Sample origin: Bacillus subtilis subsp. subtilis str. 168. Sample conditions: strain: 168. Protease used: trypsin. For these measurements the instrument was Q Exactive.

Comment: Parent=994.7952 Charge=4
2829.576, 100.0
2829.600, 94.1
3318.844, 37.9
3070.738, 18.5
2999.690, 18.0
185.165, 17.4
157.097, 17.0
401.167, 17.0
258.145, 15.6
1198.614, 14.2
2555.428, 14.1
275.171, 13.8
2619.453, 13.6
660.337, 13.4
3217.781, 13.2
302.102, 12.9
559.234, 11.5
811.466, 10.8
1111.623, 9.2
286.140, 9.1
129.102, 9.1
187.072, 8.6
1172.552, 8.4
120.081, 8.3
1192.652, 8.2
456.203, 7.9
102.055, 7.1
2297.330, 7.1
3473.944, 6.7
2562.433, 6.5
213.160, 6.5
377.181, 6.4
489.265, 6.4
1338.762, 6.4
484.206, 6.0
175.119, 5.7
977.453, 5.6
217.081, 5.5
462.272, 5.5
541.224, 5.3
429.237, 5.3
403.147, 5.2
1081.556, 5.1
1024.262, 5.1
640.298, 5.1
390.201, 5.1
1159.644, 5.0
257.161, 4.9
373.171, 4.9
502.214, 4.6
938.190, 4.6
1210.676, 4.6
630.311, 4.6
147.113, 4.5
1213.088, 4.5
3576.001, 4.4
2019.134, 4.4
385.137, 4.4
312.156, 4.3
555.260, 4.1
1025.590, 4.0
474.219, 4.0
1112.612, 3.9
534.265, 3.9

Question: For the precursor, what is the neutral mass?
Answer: 3975.152 Da, i.e. (m/z − 1.00728) × 4.

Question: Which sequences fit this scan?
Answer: VGEDTGVTFAGIPLGHEFTSLVLALLQVSGRPPKVDQK
ID confidence: almost certain, 99%
Competing matches: none found

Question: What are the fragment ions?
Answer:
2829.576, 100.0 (n/a)
2829.600, 94.1 (y26+)
3318.844, 37.9 (y31+)
3070.738, 18.5 (y29+)
2999.690, 18.0 (y28+)
185.165, 17.4 (internal LV-CO)
157.097, 17.0 (b2+)
401.167, 17.0 (b4+)
258.145, 15.6 (a3+)
1198.614, 14.2 (n/a)
2555.428, 14.1 (n/a)
275.171, 13.8 (y2+)
2619.453, 13.6 (y24+)
660.337, 13.4 (n/a)
3217.781, 13.2 (y30+)
302.102, 12.9 (n/a)
559.234, 11.5 (b6+)
811.466, 10.8 (y7+)
1111.623, 9.2 (y10+)
286.140, 9.1 (b3+)
129.102, 9.1 (a2+)
187.072, 8.6 (internal GE)
1172.552, 8.4 (n/a)
120.081, 8.3 (immonium F)
1192.652, 8.2 (y34+++)
456.203, 7.9 (n/a)
102.055, 7.1 (immonium E)
2297.330, 7.1 (n/a)
3473.944, 6.7 (n/a)
2562.433, 6.5 (y23+)
213.160, 6.5 (internal LV)
377.181, 6.4 (internal TFAG)
489.265, 6.4 (y4+)
1338.762, 6.4 (y12+)
484.206, 6.0 (b5-H2O+)
175.119, 5.7 (n/a)
977.453, 5.6 (b10+)
217.081, 5.5 (internal DT)
462.272, 5.5 (n/a)
541.224, 5.3 (b6-H2O+)
429.237, 5.3 (n/a)
403.147, 5.2 (internal GEDT)
1081.556, 5.1 (n/a)
1024.262, 5.1 (y29+++)
640.298, 5.1 (b7-H2O+)
390.201, 5.1 (y3+)
1159.644, 5.0 (n/a)
257.161, 4.9 (y2-H2O+)
373.171, 4.9 (y3-NH3+)
502.214, 4.6 (b5+)
938.190, 4.6 (n/a)
1210.676, 4.6 (y11+)
630.311, 4.6 (n/a)
147.113, 4.5 (y1+)
1213.088, 4.5 (n/a)
3576.001, 4.4 (y34+)
2019.134, 4.4 (n/a)
385.137, 4.4 (n/a)
312.156, 4.3 (n/a)
555.260, 4.1 (n/a)
1025.590, 4.0 (n/a)
474.219, 4.0 (a5+)
1112.612, 3.9 (n/a)
534.265, 3.9 (internal PLGHE)

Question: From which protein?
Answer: NADH dehydrogenase (ahpF, P42974), residues 69 to 106.

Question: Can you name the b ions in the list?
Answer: b2, b3, b4, b5, b6 and b10.

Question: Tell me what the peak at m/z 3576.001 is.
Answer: The peak at m/z 3576.001 comes from y34+, that is, the last 34 residues (TGVTFAGIPLGHEFTSLVLALLQVSGRPPKVDQK), charge 1+.

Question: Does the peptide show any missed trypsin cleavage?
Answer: Yes, 1: after K34.